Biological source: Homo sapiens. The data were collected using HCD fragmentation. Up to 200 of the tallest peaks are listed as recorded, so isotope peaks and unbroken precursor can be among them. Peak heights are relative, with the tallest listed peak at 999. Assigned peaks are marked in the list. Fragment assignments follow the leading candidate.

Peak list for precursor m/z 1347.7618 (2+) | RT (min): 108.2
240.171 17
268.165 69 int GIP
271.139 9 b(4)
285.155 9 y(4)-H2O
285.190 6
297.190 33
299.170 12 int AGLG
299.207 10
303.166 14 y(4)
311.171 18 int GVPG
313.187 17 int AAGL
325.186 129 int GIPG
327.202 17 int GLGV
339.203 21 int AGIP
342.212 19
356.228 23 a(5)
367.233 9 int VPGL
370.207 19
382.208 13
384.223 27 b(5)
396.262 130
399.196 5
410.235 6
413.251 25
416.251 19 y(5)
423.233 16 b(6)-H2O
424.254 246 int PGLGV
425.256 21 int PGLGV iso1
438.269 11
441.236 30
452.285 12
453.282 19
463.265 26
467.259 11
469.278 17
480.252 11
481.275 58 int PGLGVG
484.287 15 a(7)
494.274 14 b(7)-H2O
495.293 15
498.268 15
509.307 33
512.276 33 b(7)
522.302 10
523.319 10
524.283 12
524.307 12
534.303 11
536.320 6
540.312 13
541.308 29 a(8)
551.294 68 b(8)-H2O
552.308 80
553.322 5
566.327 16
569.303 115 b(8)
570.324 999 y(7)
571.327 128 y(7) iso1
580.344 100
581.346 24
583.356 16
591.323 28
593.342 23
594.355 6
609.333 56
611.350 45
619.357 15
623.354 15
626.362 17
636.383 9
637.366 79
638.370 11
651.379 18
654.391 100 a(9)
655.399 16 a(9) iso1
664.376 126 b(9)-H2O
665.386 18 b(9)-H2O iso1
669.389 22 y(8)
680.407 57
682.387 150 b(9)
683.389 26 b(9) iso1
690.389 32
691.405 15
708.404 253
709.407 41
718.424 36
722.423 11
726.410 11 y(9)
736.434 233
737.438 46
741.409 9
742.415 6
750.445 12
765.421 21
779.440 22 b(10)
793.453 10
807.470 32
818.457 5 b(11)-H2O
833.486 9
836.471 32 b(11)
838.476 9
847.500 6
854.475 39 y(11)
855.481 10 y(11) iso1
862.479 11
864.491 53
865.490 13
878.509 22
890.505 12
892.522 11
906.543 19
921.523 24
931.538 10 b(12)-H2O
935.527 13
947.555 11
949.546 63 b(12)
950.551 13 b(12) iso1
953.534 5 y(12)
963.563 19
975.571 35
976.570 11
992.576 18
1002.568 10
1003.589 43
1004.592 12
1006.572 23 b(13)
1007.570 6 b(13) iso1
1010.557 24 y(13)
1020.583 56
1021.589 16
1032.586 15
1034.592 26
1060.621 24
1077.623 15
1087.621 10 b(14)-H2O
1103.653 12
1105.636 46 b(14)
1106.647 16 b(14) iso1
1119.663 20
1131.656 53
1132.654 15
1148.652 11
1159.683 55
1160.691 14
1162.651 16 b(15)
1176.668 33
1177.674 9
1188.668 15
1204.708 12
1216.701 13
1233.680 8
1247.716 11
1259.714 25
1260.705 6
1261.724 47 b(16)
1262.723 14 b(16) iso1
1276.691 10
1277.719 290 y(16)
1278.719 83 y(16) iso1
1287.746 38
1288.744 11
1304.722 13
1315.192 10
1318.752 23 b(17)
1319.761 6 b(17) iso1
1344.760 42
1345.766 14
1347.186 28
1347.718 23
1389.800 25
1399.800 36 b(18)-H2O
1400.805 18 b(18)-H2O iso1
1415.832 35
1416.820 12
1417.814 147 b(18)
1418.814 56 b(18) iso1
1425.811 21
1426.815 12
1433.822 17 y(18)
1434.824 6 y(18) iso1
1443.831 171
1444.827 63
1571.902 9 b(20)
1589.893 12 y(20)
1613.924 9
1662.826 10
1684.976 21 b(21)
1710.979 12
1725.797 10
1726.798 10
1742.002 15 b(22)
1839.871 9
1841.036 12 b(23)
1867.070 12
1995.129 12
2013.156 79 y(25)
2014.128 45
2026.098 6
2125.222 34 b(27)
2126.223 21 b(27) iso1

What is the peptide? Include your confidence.
#1 AAAGLGAGIPGLGVGVGVPGLGVGAGVPGLGVGA, highly likely